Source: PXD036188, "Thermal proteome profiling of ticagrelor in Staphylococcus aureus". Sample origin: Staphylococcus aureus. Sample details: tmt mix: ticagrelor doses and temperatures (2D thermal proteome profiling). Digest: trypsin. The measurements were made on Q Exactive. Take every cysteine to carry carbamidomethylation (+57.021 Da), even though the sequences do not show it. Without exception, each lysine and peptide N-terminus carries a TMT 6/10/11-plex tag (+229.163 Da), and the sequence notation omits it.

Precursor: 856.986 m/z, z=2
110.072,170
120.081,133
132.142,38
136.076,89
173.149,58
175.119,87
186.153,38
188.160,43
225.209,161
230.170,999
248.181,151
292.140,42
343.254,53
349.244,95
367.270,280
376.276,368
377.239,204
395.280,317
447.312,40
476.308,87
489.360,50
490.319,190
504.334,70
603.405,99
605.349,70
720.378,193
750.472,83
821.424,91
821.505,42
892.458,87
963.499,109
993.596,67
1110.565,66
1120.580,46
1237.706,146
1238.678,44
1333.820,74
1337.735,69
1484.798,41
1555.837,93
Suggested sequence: FVEDTAAFINK
ID confidence: near certain
Mods: only the fixed ones
Cleavages seen: 10 of 10
Observed mass: 1711.957 Da
Order not fixed by the main ion series: none
Peak assignments: 230.170 is tag ion; 376.276 is y1; 377.239 is b1; 720.378 is b4; 490.319 is y2; 120.081 is immonium F; 963.499 is b7; 603.405 is y3; 349.244 is a1; 821.424 is b5; 476.308 is b2; 892.458 is b6; 750.472 is y4; 605.349 is b3; 993.596 is y7; 1110.565 is b8; 821.505 is y5